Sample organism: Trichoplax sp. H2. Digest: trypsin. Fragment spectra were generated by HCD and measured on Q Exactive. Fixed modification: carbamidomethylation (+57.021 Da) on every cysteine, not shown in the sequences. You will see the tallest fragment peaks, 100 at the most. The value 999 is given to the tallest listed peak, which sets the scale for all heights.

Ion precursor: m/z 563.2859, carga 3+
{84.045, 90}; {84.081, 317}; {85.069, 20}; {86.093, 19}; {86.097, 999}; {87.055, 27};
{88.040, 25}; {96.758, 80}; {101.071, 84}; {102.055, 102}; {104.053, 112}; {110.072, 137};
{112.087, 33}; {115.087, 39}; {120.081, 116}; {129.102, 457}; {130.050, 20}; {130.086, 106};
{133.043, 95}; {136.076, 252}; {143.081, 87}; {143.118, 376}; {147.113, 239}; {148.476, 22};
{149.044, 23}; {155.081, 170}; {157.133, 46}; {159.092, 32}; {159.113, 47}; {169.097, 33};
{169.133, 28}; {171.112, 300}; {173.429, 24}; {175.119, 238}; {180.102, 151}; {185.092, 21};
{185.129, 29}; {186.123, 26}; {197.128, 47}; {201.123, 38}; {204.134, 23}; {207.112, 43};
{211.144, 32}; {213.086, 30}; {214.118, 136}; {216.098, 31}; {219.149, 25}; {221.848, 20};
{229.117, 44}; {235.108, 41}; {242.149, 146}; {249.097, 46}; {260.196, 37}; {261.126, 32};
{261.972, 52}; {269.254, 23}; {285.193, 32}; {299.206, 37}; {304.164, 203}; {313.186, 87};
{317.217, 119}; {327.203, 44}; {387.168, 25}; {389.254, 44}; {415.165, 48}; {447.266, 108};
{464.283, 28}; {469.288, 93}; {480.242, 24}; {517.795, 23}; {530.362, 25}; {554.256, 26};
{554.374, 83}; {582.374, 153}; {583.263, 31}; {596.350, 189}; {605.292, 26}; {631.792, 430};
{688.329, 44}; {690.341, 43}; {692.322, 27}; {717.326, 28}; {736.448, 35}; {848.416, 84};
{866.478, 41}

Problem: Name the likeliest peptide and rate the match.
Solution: VAAALPGMESAQDSGKR (99%)

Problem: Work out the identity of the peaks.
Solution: 175.12 y1, 447.27 y4, 690.34 y6, 848.42 y8, 583.26 y11^2, 631.79 y12^2, 688.33 y13^2, 171.11 b2, 242.15 b3, 313.19 b4, 143.12 a2, 285.19 a4, 214.12 internal AAA, 327.20 internal AAAL, 415.17 internal PGME, 84.05 Imm-E-18, 84.08 Imm-K-17, 86.10 Imm-L/I, 88.04 Imm-D, 101.07 Imm-Q, 102.06 Imm-E, 104.05 Imm-M, 112.09 Imm-R-17

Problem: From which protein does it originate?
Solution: Rab6 (TRIADDRAFT_24643, B3RUC8, Trichoplax adhaerens), residues 170 to 186.

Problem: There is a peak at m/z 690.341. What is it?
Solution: The ion y6 gives the peak at m/z 690.341; it corresponds to the last 6 residues (QDSGKR), charge 1+.

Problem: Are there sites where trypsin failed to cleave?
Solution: Count: 1. Location: after K16.

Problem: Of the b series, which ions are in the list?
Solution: b2, b3 and b4.